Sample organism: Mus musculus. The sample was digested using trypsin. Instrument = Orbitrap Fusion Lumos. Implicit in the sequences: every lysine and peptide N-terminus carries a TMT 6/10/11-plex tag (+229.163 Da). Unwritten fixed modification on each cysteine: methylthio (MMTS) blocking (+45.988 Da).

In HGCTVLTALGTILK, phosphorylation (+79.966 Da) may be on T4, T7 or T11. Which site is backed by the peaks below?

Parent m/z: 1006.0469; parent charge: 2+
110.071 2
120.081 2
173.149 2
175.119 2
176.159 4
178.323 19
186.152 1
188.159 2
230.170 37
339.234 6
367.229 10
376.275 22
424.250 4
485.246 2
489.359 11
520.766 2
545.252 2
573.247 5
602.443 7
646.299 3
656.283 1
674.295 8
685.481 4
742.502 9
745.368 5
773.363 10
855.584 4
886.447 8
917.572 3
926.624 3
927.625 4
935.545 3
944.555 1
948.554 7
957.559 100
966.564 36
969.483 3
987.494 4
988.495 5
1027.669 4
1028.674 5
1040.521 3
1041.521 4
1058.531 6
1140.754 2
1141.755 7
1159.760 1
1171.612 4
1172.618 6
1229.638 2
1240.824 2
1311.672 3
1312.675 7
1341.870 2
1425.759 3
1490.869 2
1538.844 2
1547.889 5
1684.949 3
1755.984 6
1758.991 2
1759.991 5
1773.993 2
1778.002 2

The assignment to T11 agrees with b(7) at 987.494, b(8) at 1058.531 and b(9) at 1171.612, while the assignment to T7 does not. Modification at T11 explains b(4) at 674.295, b(5) at 773.363 and b(6) at 886.447; modification at T4 does not. The modification is placed on T11, which gives HGCTVLTALGT(ph)ILK.

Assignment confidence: almost certain, 99%
Assigned peaks:
mz,ion
376.275,y(1)
489.359,y(2)
602.443,y(3)
367.229,b(1)
424.250,b(2)
573.247,b(3)
674.295,b(4)
773.363,b(5)
886.447,b(6)
987.494,b(7)
1058.531,b(8)
1171.612,b(9)
685.481,y(4)-H3PO4
742.502,y(5)-H3PO4
855.584,y(6)-H3PO4
935.545,y(6)-H2O
926.624,y(7)-H3PO4
1027.669,y(8)-H3PO4
1140.754,y(9)-H3PO4
656.283,b(4)-H2O
969.483,b(7)-H2O
485.246,b(7)-H2O 2+
1040.521,b(8)-H2O
520.766,b(8)-H2O 2+
1311.672,b(11)-H3PO4
339.234,a(1)
545.252,a(3)
646.299,a(4)
745.368,a(5)
110.071,immonium H
230.170,tag ion
927.625,y(7)-H3PO4 iso1
988.495,b(7) iso1
1028.674,y(8)-H3PO4 iso1